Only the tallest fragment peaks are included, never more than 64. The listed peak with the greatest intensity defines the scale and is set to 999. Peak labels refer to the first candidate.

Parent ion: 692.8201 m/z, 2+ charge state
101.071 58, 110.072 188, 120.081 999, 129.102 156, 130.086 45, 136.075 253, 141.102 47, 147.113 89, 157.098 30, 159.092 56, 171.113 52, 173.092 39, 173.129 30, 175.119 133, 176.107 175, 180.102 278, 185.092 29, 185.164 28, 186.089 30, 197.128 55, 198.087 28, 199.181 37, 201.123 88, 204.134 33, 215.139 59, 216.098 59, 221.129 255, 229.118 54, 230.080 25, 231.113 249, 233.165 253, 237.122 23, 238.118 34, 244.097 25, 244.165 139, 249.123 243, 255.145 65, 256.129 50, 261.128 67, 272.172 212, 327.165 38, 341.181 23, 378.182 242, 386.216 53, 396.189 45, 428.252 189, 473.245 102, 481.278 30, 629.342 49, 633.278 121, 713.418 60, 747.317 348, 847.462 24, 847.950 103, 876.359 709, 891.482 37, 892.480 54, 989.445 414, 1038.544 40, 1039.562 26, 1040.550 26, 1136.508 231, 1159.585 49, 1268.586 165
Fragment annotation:
120.081,immonium F
175.119,y1
221.129,a2
231.113,b2-H2O
249.123,b2
255.145,y2-NH3
272.172,y2
378.182,b3-H2O
386.216,y3
396.189,b3
473.245,y4
633.278,y5
747.317,y6
876.359,y7
989.445,y8
1136.508,y9
Top hit: FTFIENC[Carbamidomethyl]SNPR
ID confidence: 99%
Chemical formula: C60H89N17O19S | Precursor error: +1.1 ppm | Cleavages seen: 9 of 10 | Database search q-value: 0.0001 | Precursor neutral mass: 1383.626 Da

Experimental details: This one is from Danio rerio. Sample conditions: material: larval heads. Protein cleavage by trypsin. The mass spectrometer was Q Exactive. Fragment peaks have been charge-reduced to 1+ wherever their charge could be determined.